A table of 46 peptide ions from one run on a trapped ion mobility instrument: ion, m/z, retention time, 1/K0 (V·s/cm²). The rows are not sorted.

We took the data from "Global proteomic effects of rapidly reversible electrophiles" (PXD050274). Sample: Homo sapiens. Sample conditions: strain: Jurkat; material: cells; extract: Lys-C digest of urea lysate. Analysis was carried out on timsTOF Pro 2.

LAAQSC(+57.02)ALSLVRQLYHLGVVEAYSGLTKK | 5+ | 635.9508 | 49.1 min | 0.878
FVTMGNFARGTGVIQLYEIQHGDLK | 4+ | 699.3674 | 39.8 min | 0.949
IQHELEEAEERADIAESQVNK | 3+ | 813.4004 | 29.5 min | 0.949
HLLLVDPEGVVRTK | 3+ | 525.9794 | 31.0 min | 0.825
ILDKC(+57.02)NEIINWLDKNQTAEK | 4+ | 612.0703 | 35.8 min | 0.861
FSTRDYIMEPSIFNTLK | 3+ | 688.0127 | 41.2 min | 0.901
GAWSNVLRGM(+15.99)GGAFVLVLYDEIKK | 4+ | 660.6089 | 47.2 min | 0.924
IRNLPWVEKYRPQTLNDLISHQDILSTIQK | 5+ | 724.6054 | 40.1 min | 1.018
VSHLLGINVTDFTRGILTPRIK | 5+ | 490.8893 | 41.6 min | 0.803
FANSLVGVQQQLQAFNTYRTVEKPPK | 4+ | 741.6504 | 37.9 min | 0.922
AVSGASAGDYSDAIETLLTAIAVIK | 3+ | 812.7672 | 56.7 min | 1.021
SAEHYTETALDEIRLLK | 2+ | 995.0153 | 35.8 min | 1.216
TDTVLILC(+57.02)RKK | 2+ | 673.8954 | 23.3 min | 0.989
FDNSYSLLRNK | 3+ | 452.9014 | 26.6 min | 0.753
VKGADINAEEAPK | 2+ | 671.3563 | 17.9 min | 0.962
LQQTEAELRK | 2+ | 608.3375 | 16.3 min | 0.889
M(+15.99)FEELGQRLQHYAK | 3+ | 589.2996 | 27.7 min | 0.834
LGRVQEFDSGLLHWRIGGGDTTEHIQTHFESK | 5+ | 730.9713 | 34.2 min | 0.984
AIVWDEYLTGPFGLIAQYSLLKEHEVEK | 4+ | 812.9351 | 51.6 min | 1.010
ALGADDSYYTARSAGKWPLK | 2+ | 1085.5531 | 29.2 min | 1.256
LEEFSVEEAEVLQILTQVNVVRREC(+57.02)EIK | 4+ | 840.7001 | 51.1 min | 1.007
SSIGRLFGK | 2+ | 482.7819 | 26.9 min | 0.828
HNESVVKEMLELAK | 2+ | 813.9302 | 34.9 min | 1.108
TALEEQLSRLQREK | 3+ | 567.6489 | 28.2 min | 0.813
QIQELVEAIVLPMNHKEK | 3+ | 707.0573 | 40.6 min | 0.970
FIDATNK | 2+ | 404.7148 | 20.3 min | 0.730
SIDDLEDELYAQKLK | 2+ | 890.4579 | 35.4 min | 1.123
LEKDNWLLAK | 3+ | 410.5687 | 29.1 min | 0.738
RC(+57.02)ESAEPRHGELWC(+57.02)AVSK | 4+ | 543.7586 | 21.9 min | 0.822
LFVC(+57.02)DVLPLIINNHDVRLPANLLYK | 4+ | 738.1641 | 50.2 min | 0.944
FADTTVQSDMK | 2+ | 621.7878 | 22.9 min | 0.907
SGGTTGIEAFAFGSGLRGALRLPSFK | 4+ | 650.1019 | 44.2 min | 0.915
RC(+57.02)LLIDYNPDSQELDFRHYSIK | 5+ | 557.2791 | 35.2 min | 0.815
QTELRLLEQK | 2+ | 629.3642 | 26.5 min | 0.954
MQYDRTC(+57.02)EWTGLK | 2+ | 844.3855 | 27.6 min | 1.039
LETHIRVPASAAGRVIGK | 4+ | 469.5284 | 24.9 min | 0.795
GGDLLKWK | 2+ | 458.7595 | 27.5 min | 0.791
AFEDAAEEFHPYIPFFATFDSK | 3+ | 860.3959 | 49.7 min | 0.927
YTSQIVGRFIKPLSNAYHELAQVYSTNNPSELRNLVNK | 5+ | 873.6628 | 45.4 min | 1.043
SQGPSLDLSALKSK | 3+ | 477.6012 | 29.6 min | 0.780
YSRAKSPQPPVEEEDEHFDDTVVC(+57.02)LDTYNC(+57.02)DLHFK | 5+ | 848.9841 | 34.2 min | 1.058
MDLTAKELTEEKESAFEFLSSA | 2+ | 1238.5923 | 43.6 min | 1.255
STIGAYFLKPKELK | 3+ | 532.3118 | 30.1 min | 0.853
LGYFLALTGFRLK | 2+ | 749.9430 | 44.8 min | 1.076
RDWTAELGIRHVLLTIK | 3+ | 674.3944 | 37.9 min | 0.969
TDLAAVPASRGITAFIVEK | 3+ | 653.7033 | 38.4 min | 0.935